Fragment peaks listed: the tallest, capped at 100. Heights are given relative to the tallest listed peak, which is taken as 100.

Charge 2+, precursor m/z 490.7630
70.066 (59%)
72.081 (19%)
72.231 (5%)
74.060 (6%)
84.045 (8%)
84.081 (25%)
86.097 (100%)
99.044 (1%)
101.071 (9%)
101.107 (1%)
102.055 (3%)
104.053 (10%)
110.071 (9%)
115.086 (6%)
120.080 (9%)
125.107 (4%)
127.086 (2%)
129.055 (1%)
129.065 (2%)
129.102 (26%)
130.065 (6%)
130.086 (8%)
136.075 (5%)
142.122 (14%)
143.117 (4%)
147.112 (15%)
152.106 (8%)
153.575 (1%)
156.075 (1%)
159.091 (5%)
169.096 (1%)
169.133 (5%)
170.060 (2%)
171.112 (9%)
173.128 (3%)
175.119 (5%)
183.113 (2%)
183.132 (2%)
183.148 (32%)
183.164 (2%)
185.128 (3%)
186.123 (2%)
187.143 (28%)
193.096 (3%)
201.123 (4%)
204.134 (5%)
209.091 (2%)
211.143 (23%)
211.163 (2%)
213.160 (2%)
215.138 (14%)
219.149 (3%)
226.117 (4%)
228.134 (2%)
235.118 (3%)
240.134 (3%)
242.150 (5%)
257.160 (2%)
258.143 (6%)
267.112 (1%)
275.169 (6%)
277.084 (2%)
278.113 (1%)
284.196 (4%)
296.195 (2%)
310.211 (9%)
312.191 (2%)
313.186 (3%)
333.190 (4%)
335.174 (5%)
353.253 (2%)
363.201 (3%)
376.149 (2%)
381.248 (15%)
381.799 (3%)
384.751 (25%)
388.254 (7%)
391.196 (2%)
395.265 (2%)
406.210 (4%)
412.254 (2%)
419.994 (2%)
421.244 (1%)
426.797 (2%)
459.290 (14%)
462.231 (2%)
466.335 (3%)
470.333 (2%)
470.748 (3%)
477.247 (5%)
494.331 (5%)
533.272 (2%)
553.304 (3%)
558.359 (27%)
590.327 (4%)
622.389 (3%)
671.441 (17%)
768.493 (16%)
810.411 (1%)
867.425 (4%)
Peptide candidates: {"LGGYLAAMGK": "99%"}
Modified residues: none; Formula: C44H73N11O12S; Monoisotopic mass: 979.5161 Da; Mass error: -4.7 ppm; Bond coverage: 8 of 9; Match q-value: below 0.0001; Protein match: 2-C-methyl-D-erythritol 2,4-cyclodiphosphate synthase (ispF, A0A0K2GFY9); Taxon: Nitrospira moscoviensis; Precursor neutral mass: 979.511 Da
Peak identities: 147.112 -> y1, 204.134 -> y2, 335.174 -> y3, 406.210 -> y4, 477.247 -> y5, 590.327 -> y6, 810.411 -> y8, 171.112 -> b2, 228.134 -> b3, 391.196 -> b4, 129.102 -> y1-H2O, 130.086 -> y1-NH3, 186.123 -> y2-H2O, 143.117 -> a2, 363.201 -> a4, 278.113 -> int(GGY), 84.081 -> immonium K-NH3, 86.097 -> immonium L/I, 101.107 -> immonium K, 104.053 -> immonium M, 136.075 -> immonium Y

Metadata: Sample organism: Nitrospira moscoviensis. Sample details: run type: fraction series; strain: M-1; genome: NZ_CP011801.1; material: cells; medium: NOB mineral salts medium with nitrite; setting: membrane bioreactor, steady state; extract: soluble protein fraction, high pH reversed-phase fractionated; fraction: high pH fraction 6. The proteins underwent trypsin digestion. The instrument in this experiment was Q Exactive.